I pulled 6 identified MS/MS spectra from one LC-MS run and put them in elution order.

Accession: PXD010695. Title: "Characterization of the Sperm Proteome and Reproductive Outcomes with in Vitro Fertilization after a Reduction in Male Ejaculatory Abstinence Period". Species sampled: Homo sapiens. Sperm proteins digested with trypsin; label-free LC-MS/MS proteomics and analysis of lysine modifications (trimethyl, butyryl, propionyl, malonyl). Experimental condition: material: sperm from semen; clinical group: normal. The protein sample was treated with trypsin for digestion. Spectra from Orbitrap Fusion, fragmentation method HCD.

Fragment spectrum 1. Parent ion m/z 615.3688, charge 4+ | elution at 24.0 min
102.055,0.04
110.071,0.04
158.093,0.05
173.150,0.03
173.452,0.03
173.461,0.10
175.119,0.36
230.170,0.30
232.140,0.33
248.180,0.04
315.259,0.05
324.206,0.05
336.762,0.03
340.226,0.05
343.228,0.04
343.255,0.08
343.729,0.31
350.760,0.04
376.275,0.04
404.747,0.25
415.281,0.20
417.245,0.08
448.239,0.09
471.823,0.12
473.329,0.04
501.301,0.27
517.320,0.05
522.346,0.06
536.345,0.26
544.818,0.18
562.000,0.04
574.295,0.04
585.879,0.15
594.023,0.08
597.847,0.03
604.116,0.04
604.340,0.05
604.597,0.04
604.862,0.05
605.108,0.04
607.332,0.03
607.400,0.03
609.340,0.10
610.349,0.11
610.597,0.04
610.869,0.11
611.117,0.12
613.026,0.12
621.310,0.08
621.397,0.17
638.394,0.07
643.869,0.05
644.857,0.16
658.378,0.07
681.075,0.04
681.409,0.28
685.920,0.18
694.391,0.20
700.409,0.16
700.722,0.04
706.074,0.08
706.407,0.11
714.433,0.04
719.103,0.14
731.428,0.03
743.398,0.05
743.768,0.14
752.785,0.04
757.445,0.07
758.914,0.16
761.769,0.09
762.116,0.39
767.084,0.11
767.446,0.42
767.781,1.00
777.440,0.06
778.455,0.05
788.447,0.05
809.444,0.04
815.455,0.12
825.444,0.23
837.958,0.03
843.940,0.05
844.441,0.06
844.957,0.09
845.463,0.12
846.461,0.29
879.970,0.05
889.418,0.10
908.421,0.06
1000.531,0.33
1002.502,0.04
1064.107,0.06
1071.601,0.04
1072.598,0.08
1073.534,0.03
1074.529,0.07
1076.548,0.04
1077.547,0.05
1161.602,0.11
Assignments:
imm E: 102.055
y1-17: 158.093
y1: 175.119
intact tag: 230.170
a1: 315.259
b1: 343.255
b2^2: 350.760
b3^2: 415.281
y3: 417.245
b4^2: 471.823
b5^2: 536.345
y8^2: 544.818
b6^2: 585.879
y9^2: 609.340
precursor-18^4: 610.869
precursor-17^4: 611.117
b7^2: 621.397
b12^3: 638.394
y10^2: 644.857
b13^3: 681.409
b8^2: 685.920
y11^2: 694.391
y15^3: 706.074
y15^3 isotope: 706.407
b9^2: 714.433
b14^3: 719.103
y12^2: 758.914
b15^3: 762.116
y13^2: 815.455
y14^2: 879.970
y8-17: 1071.601
Ranked matches:
1) (tmt)-LK(tmt)ELEVAEGGK(tmt)AELER (confidence 99%)
Modifications: a TMT 6/10/11-plex tag on the N-terminus, a TMT 6/10/11-plex tag on K2 and a TMT 6/10/11-plex tag on K11
Chemical formula: C100[13C]12H191N24[15N]3O33
Theoretical neutral mass: 2457.4411 Da
Organism: Homo sapiens

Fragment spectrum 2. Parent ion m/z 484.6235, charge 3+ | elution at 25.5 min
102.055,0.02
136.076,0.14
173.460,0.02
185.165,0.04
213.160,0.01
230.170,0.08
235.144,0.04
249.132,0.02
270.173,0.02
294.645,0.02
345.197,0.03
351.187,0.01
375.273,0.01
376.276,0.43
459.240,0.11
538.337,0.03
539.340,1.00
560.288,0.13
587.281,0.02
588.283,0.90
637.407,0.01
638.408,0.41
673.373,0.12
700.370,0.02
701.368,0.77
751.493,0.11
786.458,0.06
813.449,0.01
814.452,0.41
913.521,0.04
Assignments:
imm E: 102.055
imm Y: 136.076
internal LV-28: 185.165
internal LV: 213.160
intact tag: 230.170
y2^2: 270.173
b1: 345.197
y1: 376.276
b2: 459.240
y2: 539.340
a3: 560.288
b3: 588.283
y3: 638.408
a4: 673.373
b4: 701.368
y4: 751.493
a5: 786.458
b5: 814.452
b6: 913.521
Ranked matches:
1) (tmt)-DNELLVYK(tmt) (confidence 99%)
Modifications: a TMT 6/10/11-plex tag on the N-terminus and a TMT 6/10/11-plex tag on K8
Chemical formula: C61[13C]8H112N12[15N]2O19
Theoretical neutral mass: 1450.8437 Da
Organism: Homo sapiens

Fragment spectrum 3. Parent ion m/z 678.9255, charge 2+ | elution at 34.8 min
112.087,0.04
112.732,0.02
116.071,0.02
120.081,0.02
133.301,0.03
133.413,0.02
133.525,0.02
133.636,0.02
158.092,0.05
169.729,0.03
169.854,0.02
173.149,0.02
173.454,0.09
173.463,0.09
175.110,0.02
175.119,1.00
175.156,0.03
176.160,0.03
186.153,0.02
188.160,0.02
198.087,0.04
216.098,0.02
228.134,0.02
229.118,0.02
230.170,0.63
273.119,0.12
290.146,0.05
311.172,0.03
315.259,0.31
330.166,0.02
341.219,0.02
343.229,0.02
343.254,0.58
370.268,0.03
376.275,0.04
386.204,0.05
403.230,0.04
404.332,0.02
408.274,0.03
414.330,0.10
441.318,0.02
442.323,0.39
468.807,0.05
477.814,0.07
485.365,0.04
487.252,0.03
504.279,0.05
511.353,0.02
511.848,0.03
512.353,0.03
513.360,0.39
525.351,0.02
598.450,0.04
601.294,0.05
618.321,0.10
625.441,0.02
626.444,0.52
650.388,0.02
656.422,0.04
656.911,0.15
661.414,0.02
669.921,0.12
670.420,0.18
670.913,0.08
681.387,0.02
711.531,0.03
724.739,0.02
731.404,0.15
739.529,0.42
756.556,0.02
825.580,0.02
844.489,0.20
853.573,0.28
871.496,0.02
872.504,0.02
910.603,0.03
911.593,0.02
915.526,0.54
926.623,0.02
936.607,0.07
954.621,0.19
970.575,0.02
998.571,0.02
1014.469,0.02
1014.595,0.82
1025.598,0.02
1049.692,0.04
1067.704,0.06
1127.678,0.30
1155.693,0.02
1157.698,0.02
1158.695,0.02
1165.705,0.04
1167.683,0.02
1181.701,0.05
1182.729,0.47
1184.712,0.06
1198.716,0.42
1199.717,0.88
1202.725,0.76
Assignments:
imm R-17: 112.087
y1-17: 158.092
y1: 175.119
internal NT-18: 198.087
internal NT: 216.098
internal LN: 228.134
internal LD: 229.118
intact tag: 230.170
y2-17: 273.119
y2: 290.146
a1: 315.259
internal TLD: 330.166
internal LLN: 341.219
b1: 343.254
y3-17: 386.204
y3: 403.230
a2: 414.330
b2: 442.323
a3: 485.365
y4-17: 487.252
y4: 504.279
b3: 513.360
a4: 598.450
y5-17: 601.294
y5: 618.321
b4: 626.444
precursor-18^2: 669.921
precursor-18^2 isotope: 670.420
a5: 711.531
y6: 731.404
b5: 739.529
a6: 825.580
y7: 844.489
b6: 853.573
y8: 915.526
a7: 926.623
b7-18: 936.607
b7: 954.621
y9: 1014.595
b8-18: 1049.692
b8: 1067.704
b9-17: 1165.705
b9: 1182.729
Ranked matches:
1) (tmt)-LVALLNTLDR (confidence 99%)
Modifications: a TMT 6/10/11-plex tag on the N-terminus
Chemical formula: C58[13C]4H110N15[15N]O17
Theoretical neutral mass: 1355.8339 Da
Organism: Homo sapiens

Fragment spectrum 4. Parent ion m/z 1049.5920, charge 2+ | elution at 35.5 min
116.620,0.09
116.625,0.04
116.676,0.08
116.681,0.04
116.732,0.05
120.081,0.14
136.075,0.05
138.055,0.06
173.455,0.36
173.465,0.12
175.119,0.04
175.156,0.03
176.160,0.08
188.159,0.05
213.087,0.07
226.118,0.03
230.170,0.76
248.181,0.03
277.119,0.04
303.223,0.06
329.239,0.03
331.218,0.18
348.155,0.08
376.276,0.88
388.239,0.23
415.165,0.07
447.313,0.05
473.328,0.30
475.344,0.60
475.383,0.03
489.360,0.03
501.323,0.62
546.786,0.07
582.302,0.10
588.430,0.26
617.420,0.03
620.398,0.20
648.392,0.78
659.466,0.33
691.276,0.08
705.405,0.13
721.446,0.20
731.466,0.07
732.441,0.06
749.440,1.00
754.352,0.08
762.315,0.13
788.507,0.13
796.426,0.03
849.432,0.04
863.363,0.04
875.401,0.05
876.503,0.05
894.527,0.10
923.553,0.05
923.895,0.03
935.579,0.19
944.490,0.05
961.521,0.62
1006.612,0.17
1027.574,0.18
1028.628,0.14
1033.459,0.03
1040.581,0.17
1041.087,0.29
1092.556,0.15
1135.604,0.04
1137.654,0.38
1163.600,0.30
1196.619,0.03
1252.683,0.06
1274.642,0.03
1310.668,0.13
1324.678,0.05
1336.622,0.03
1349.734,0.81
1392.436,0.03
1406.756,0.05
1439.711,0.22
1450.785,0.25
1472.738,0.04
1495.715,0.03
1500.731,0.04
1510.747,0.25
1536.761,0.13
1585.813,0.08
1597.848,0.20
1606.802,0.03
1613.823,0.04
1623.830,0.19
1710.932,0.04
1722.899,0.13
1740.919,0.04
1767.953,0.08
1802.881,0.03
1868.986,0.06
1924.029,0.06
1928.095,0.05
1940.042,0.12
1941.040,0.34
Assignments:
imm F: 120.081
internal PD: 213.087
intact tag: 230.170
internal FE: 277.119
a1: 303.223
b1: 331.218
internal AFE: 348.155
y1: 376.276
b2: 388.239
internal PDMA: 415.165
a3: 473.328
y2: 475.344
b3: 501.323
y3: 588.430
a4: 620.398
b4: 648.392
y4: 659.466
internal PDMAFE: 691.276
a5: 721.446
b5: 749.440
y5: 788.507
y6: 935.579
b7: 961.521
y7: 1006.612
precursor-18^2: 1040.581
precursor-18^2 isotope: 1041.087
b8: 1092.556
a9: 1135.604
y8: 1137.654
b9: 1163.600
y9: 1252.683
b10: 1310.668
y10: 1349.734
b11: 1439.711
y11: 1450.785
b12: 1510.747
y12: 1597.848
b13: 1623.830
y13: 1710.932
b14: 1722.899
y14: 1767.953
Ranked matches:
1) (tmt)-TGLFTPDMAFEAIVK(tmt) (confidence 99%)
Modifications: a TMT 6/10/11-plex tag on the N-terminus and a TMT 6/10/11-plex tag on K15
Chemical formula: C92[13C]8H158N18[15N]2O26S
Theoretical neutral mass: 2097.1586 Da

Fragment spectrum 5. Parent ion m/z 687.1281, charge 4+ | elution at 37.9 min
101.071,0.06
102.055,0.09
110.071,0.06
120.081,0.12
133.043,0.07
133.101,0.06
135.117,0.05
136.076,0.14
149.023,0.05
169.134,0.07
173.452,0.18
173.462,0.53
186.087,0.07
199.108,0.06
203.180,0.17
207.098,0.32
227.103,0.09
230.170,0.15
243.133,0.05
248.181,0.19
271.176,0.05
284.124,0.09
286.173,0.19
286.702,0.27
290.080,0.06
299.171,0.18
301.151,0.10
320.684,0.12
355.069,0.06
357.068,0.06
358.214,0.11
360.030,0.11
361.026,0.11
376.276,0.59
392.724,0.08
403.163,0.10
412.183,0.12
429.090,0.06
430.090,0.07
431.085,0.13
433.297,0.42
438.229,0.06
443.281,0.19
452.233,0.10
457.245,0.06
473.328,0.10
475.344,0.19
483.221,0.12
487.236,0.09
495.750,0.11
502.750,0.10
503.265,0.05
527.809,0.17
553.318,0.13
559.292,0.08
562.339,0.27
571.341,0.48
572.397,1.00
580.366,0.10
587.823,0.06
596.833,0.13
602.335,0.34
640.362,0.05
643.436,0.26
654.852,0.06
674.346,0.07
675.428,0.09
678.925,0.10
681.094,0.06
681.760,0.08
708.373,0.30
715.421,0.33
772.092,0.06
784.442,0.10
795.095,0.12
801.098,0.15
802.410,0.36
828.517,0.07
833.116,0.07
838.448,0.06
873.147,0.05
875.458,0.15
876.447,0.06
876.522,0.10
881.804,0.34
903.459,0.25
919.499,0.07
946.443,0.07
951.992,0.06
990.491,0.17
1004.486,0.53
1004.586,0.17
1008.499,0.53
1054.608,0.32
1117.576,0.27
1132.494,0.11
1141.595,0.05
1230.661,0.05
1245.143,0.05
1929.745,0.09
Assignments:
imm Q: 101.071
imm E: 102.055
imm C(cam): 133.043
imm Y: 136.076
intact tag: 230.170
internal PEG: 284.124
y3^2: 286.702
internal INA: 299.171
y1: 376.276
internal LC(cam)E: 403.163
internal PEGQ: 412.183
y2: 475.344
internal PEGQA: 483.221
b3: 503.265
y8^2: 527.809
y3: 572.397
b4: 602.335
y4: 643.436
b5: 715.421
y6: 828.517
b6: 875.458
b7: 1004.486
y8: 1054.608
b8: 1117.576
b9: 1230.661
Ranked matches:
1) (tmt)-DGTVLC(cam)ELINALYPEGQAPVK(tmt) (confidence 99%)
Modifications: a TMT 6/10/11-plex tag on the N-terminus, carbamidomethylation on C6 and a TMT 6/10/11-plex tag on K21
Chemical formula: C117[13C]8H203N27[15N]2O37S
Theoretical neutral mass: 2744.4824 Da
Organism: Homo sapiens

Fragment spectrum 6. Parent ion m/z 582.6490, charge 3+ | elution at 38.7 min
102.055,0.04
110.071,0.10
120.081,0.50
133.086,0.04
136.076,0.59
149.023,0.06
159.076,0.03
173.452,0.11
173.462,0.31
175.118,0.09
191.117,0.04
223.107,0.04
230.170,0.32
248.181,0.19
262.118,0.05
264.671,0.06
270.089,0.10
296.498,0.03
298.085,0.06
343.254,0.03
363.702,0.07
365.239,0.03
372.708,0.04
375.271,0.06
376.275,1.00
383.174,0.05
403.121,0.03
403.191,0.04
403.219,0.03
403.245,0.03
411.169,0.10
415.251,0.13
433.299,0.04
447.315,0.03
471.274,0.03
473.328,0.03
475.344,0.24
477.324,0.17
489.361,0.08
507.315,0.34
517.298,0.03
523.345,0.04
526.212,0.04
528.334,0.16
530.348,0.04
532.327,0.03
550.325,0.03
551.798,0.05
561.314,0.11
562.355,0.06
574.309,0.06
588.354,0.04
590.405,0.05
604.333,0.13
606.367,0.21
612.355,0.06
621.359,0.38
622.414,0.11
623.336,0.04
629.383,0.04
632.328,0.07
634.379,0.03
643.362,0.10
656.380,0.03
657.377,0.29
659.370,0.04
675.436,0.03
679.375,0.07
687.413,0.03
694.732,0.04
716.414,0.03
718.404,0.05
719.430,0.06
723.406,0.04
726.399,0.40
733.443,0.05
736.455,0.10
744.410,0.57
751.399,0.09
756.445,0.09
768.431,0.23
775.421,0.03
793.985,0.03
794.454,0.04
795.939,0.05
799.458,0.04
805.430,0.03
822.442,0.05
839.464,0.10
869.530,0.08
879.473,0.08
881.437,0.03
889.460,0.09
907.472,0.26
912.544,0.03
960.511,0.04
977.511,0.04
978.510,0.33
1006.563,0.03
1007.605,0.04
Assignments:
imm E: 102.055
imm F: 120.081
imm Y: 136.076
intact tag: 230.170
internal FN: 262.118
y1: 376.275
b2: 415.251
y2: 507.315
b3: 528.334
y3-17: 604.333
y3: 621.359
a4: 629.383
b4: 657.377
a5: 716.414
b5-18: 726.399
b5: 744.410
y4-17: 751.399
y4: 768.431
y5-17: 822.442
y5: 839.464
a6: 879.473
b6-18: 889.460
b6: 907.472
b7: 978.510
Ranked matches:
1) (tmt)-NALESYAFNMK(tmt) (confidence 99%)
Modifications: a TMT 6/10/11-plex tag on the N-terminus and a TMT 6/10/11-plex tag on K11
Chemical formula: C73[13C]8H126N16[15N]2O22S
Theoretical neutral mass: 1744.9224 Da